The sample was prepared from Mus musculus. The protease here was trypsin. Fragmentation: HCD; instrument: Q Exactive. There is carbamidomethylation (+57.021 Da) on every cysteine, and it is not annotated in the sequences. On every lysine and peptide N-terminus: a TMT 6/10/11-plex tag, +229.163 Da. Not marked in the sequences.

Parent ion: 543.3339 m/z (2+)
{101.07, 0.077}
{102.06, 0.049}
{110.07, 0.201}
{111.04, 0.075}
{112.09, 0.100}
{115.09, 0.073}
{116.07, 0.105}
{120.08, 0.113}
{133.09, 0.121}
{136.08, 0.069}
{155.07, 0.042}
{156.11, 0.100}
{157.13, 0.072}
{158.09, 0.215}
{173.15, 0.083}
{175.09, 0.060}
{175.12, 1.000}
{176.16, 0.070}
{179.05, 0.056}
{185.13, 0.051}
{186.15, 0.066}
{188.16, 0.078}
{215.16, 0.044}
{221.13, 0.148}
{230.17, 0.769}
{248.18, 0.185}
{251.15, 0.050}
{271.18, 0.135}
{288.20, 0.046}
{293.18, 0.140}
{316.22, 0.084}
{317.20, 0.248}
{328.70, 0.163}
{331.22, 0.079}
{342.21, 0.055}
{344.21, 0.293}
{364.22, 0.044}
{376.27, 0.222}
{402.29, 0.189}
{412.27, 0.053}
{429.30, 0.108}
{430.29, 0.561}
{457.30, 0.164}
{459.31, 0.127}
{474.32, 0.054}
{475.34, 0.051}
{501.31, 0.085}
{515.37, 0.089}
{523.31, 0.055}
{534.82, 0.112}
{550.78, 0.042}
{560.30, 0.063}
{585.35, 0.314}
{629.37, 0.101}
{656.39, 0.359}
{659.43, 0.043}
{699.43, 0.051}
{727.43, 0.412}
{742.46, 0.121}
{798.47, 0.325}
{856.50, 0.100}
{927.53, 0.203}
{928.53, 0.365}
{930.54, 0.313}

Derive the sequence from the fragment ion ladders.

Precursor m/z 543.3339 at 2+ works out to 1084.653 Da neutral mass.

y ladder from the C-terminus, baseline water + proton = 19.018:
y1 175.12: +156.10 = R
y2 288.20: +113.08 = L/I
y? 501.31: +213.11 = a gap that may be G + R, or N + V (this step gives no order)
y? 629.37: +128.06 = Q
y? 742.46: +113.09 = L/I
Beyond the last y ion, up to the whole peptide (MH+): 343.20 = N with the terminal +229.16

From a start of one proton (1.007), the b ions read from the N-terminal end:
b1 344.21: +343.20 = N with the terminal +229.16
b2 457.30: +113.09 = L/I
b3 585.35: +128.05 = Q
b4 656.39: +71.04 = A
b5 727.43: +71.04 = A
b6 798.47: +71.04 = A
What is left from the last b ion to MH+ less water: 269.18 = a gap that may be L/I + R (this step gives no order)

matched_peptide = NLQAAALR; calculated_mass = 1084.656 Da. Caveat: nothing in these steps tells L from I.

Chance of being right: 99%
Marked peaks:
175.12 y1
288.20 y2
501.31 y5
629.37 y6
742.46 y7
344.21 b1
457.30 b2
585.35 b3
656.39 b4
727.43 b5
798.47 b6
158.09 y1-NH3
271.18 y2-NH3
342.21 y3-NH3
316.22 a1
429.30 a2
699.43 a5
534.82 prec-NH3++
157.13 internal-AL-CO
185.13 internal-AL
101.07 Imm-Q
112.09 Imm-R-NH3
230.17 whole tag